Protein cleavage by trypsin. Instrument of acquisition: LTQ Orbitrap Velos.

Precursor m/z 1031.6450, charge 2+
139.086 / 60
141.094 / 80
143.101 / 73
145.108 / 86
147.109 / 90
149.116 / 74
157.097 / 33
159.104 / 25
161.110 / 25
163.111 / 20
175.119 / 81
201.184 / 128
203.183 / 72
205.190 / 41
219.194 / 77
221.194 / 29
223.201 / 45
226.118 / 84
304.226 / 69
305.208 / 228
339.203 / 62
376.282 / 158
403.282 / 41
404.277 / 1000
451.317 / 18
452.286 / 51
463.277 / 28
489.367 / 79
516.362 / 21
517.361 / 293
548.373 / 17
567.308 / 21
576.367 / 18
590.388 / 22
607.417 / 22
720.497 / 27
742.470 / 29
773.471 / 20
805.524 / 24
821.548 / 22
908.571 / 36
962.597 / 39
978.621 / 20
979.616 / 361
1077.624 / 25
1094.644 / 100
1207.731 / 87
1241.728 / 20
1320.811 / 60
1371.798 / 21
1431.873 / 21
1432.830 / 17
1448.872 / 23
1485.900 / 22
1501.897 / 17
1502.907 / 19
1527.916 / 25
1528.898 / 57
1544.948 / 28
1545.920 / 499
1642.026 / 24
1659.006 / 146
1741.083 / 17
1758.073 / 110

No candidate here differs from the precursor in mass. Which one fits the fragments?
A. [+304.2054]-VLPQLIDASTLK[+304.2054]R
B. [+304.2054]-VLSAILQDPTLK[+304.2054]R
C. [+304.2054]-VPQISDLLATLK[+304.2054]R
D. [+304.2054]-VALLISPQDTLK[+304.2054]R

Answer: A
b and y ions matched: 17 for A, 10 for B, 9 for C and 7 for D.

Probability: 99%
Fragment matches: y1 at 175.119, int. PQ at 226.118, int. LPQ at 339.203, a1 at 376.282, b1 at 404.277, int. LPQL at 452.286, a2 at 489.367, b2 at 517.361, int. PQLID at 567.308, y2-NH3 at 590.388, y2 at 607.417, y3 at 720.497, b4 at 742.470, y11(2+) at 773.471, y4 at 821.548, y5 at 908.571, y6-NH3 at 962.597, y6 at 979.616, y7-NH3 at 1077.624, y7 at 1094.644, y8 at 1207.731, b9 at 1241.728, y9 at 1320.811, y10-NH3 at 1431.873, y10 at 1448.872, y11-H2O at 1527.916, y11-NH3 at 1528.898, y11 at 1545.920, y12 at 1659.006